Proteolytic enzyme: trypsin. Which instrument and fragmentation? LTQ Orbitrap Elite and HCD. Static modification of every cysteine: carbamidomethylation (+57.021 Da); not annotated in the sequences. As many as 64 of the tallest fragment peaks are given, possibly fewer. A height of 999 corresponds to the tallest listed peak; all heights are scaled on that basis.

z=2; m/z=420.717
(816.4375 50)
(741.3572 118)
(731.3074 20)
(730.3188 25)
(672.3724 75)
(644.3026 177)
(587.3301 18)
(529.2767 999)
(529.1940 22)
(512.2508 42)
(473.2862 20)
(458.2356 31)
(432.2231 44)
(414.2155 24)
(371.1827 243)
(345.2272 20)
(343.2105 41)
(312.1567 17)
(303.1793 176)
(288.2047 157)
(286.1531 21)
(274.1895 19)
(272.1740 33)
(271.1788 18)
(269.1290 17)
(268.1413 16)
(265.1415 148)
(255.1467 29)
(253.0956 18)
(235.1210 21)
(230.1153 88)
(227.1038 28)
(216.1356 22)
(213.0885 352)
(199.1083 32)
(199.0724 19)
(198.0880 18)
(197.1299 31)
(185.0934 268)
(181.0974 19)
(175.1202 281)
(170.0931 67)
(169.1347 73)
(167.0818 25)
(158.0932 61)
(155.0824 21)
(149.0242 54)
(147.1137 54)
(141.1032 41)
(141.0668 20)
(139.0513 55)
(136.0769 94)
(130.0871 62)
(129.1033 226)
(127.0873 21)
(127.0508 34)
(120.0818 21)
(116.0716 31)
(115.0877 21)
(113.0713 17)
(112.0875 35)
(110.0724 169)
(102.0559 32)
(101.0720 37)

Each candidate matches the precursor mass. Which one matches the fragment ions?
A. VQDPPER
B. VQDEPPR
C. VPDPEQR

Answer: C

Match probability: 99%
Fragment assignments: 101.0720 is Imm-Q, 102.0559 is Imm-E, 112.0875 is Imm-R-NH3, 158.0932 is y1-NH3, 169.1347 is a2, 175.1202 is y1, 185.0934 is int PD-CO, 197.1299 is b2, 199.1083 is int PE-CO, 213.0885 is int PD, 227.1038 is int PE, 265.1415 is y4++, 286.1531 is y2-NH3, 303.1793 is y2, 312.1567 is b3, 371.1827 is y6++, 414.2155 is y3-H2O, 432.2231 is y3, 512.2508 is y4-NH3, 529.2767 is y4, 644.3026 is y5, 741.3572 is y6